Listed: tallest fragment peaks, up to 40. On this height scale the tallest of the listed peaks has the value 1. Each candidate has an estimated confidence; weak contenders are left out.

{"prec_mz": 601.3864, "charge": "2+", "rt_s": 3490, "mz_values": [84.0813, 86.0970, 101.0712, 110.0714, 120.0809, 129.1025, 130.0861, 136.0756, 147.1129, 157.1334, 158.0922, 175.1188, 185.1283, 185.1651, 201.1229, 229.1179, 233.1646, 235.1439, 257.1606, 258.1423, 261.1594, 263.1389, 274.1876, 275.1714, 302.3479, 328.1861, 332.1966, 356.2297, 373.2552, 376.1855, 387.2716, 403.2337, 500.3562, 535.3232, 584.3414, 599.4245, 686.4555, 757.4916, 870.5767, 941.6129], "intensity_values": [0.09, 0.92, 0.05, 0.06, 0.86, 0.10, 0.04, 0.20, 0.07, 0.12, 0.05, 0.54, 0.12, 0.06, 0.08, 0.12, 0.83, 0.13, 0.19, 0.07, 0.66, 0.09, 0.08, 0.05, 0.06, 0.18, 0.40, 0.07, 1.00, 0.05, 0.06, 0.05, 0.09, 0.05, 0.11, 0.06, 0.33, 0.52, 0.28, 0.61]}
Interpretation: FLALASVLLVR, 99%
Mods: none
Elemental formula: C58H100N14O13
Monoisotopic mass: 1200.7594 Da
Matched intensity: 72%
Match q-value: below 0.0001
Neutral mass: 1200.758 Da
Residues whose order the peaks leave open: F1-L2
Fragment annotation: 86.0970 [imm L/I], 120.0809 [imm F], 157.1334 [internal LA-CO], 158.0922 [y1-NH3], 175.1188 [y1], 185.1283 [internal LA], 233.1646 [a2], 257.1606 [y2-NH3], 258.1423 [internal ASV], 261.1594 [b2], 274.1876 [y2], 332.1966 [b3], 387.2716 [y3], 500.3562 [y4], 599.4245 [y5], 686.4555 [y6], 757.4916 [y7], 870.5767 [y8], 941.6129 [y9]

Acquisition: The sample comes from Giardia duodenalis assemblage B. The sample: strain: WBC6; material: trophozoites; genotype: wild type (untransfected); medium: modified TYI-S-33. Peptides were generated by digestion with trypsin. Data were collected with HCD fragmentation on Q Exactive HF.